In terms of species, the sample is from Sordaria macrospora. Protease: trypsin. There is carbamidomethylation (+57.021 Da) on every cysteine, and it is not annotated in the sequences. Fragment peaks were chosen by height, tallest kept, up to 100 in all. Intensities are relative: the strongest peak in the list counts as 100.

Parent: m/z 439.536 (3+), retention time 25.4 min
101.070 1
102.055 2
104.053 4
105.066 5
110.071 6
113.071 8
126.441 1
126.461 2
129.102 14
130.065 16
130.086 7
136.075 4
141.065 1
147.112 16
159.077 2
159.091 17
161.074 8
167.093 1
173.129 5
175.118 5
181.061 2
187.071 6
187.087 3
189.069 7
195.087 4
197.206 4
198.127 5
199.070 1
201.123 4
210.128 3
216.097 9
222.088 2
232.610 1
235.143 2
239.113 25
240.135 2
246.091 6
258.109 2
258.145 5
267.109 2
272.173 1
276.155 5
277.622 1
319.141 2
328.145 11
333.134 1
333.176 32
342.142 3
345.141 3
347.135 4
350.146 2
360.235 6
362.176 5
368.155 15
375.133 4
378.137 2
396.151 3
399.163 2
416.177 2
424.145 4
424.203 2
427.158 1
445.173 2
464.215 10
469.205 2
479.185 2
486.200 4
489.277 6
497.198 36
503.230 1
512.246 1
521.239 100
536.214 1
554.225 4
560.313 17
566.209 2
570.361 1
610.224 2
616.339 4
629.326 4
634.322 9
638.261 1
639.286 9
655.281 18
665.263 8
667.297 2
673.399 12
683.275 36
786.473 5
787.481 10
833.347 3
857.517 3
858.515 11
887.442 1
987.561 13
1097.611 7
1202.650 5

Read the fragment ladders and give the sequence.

The precursor has m/z 439.536 and charge 3+, which gives a neutral mass of 1315.586 Da.

Start at 19.018 (water plus a proton) and follow the y series from the C-terminus:
y1 147.112: +128.094 = K
y2 276.155: +129.043 = E
y3 333.176: +57.021 = G
y4 464.215: +131.039 = M
y5 521.239: +57.024 = G
y6 634.322: +113.083 = L/I
From the end of the y ladder to the whole peptide (MH+): 682.27 = an unassigned stretch

Here is the b series, read from the N-terminus and starting from a proton (1.007):
b2 239.113: +238.106 = a gap that fits H + T (order open)
b3 368.155: +129.042 = E
b4 497.198: +129.043 = E
b5 683.275: +186.077 = W

That gives (238.106 Da)EEWLGMGEK; these steps do not settle the rest. Any L could be I.

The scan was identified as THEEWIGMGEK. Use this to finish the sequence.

TH accounts for the 238.106 gap (calc. 238.107).
Total: 1315.587 Da calculated, 1315.586 Da from the precursor.

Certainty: 99%
Fragment ions:
* 102.055 = imm E
* 104.053 = imm M
* 110.071 = imm H
* 129.102 = y1-H2O+
* 130.086 = y1-NH3+
* 147.112 = y1+
* 159.077 = int(GE-CO)
* 159.091 = imm W
* 161.074 = int(GM-CO)
* 167.093 = y3++
* 187.071 = int(GE)
* 189.069 = int(GM)
* 232.610 = y4++
* 239.113 = b2+
* 246.091 = int(GMG)
* 258.145 = y2-H2O+
* 267.109 = int(HE)
* 276.155 = y2+
* 333.134 = b5-H2O++
* 333.176 = y3+
* 342.142 = b5++
* 350.146 = b3-H2O+
* 368.155 = b3+
* 375.133 = int(GMGE)
* 378.137 = int(HEE-H2O)
* 396.151 = int(HEE)
* 427.158 = int(EEW-H2O)
* 445.173 = int(EEW)
* 464.215 = y4+
* 469.205 = a4+
* 479.185 = b4-H2O+
* 497.198 = b4+
* 503.230 = y5-H2O+
* 521.239 = y5+
* 634.322 = y6+
* 655.281 = a5+
* 665.263 = b5-H2O+
* 683.275 = b5+
Likely co-fragmented peptide: ISQEALLAEGKR/3 at m/z 438.92, with y1+ 175.118, b2+ 201.123, y3+ 360.235, y4+ 489.277, y5+ 560.313, y6+ 673.399, y8+ 857.517